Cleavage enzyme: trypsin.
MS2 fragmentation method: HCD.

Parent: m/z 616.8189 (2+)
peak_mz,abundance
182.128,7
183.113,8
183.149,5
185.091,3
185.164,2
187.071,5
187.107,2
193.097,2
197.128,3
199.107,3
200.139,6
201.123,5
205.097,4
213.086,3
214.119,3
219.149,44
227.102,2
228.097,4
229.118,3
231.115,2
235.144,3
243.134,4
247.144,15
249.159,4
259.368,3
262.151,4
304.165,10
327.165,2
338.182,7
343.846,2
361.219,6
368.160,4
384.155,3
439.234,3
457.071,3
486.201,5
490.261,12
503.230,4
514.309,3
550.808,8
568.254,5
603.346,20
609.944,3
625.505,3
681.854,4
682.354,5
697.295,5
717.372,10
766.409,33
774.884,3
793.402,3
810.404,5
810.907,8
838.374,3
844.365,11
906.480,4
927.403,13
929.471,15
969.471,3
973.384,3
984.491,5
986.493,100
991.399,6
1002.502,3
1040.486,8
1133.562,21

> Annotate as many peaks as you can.
internal VS at 187.107, internal EV-CO at 201.123, internal FG at 205.097, a2 at 219.149, internal EV at 229.118, internal IE at 243.134, b2 at 247.144, y2 at 262.151, b3 at 304.165, y3 at 361.219, internal FGY at 368.160, internal GYY at 384.155, y4 at 490.261, y5 at 603.346, y6 at 766.409, y7 at 929.471, y8-NH3 at 969.471, y8 at 986.493, y9 at 1133.562

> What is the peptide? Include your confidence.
{"VFGYYIEVSR": 0.99}

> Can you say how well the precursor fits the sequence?
Taking 616.8191 as the calculated m/z, the error equals -0.4 ppm.

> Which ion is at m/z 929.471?
The peak at m/z 929.471 is the ion y7, which here means the last 7 residues (YYIEVSR), charge 1+.

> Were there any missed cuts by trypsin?
None present.